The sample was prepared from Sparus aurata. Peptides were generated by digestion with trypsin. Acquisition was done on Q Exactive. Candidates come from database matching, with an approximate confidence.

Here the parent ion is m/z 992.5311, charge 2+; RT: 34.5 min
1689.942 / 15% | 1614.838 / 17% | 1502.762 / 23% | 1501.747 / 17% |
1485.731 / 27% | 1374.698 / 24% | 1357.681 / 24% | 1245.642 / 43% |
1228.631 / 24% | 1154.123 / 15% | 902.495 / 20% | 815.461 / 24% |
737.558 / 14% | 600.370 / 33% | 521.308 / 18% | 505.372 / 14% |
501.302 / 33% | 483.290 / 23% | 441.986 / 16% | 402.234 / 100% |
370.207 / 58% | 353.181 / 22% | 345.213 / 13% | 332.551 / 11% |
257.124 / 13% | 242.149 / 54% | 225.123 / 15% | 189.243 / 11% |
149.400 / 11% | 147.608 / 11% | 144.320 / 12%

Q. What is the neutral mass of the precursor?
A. A neutral mass of 1983.048 Da follows from (m/z − 1.00728) × 2.

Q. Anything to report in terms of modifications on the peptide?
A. No, there is none to report.

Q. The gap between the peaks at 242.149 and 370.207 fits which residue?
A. The interval measures 128.058 and matches glutamine (Q), residue mass 128.059.

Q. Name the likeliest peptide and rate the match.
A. IQQLQQSQQSSQVVGPTK (prob. 0.99)

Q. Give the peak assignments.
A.
b2-17	225.123
b2	242.149
int. QQ	257.124
y3	345.213
b3-17	353.181
b3	370.207
y4	402.234
b4	483.290
y5	501.302
y6	600.370
y8	815.461
y9	902.495
y12	1245.642
y14	1501.747
y14 iso1	1502.762
y15	1614.838